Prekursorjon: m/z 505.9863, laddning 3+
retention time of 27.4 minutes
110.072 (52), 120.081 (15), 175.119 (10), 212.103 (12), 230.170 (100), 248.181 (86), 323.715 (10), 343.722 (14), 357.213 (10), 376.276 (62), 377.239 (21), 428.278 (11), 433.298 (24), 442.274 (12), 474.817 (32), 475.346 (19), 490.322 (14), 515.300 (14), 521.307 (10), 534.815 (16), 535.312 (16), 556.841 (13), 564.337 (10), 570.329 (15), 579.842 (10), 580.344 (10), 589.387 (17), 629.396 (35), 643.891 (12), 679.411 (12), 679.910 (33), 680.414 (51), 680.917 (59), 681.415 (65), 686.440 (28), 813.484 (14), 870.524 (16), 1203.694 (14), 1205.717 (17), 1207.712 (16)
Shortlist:
1. [TMT6plex]-FLRPSPNVK[TMT6plex] (high)
Mods: a TMT 6/10/11-plex tag on the N-terminus and a TMT 6/10/11-plex tag on K9; Elemental formula: C65[13C]8H120N16[15N]2O16; Monoisotopic mass: 1514.9339 Da; Error: +2.1 ppm; Intensity explained: 37%; Bond coverage: 7 of 8; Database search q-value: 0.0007; Protein's organism: Homo sapiens; Observed mass: 1514.937 Da
Ions assigned: 120.081 Imm-F, 230.170 whole tag, 323.715 b(3)^2, 343.722 y(4)^2, 376.276 y(1), 377.239 b(1), 475.346 y(2), 490.322 b(2), 521.307 b(7)^2, 589.387 y(3), 629.396 b(3)-NH3, 686.440 y(4), 813.484 b(5)-NH3, 870.524 y(6)

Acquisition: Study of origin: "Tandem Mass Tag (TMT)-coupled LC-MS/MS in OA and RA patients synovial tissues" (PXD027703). The specimen is from Homo sapiens. Experimental condition: run type: fraction series; material: synovial tissue; mixed groups: rheumatoid arthritis pools and osteoarthritis pools; extract: high pH reversed-phase peptide fraction. Peptides were produced with trypsin as the protease. Spectra from Q Exactive, fragmentation method HCD.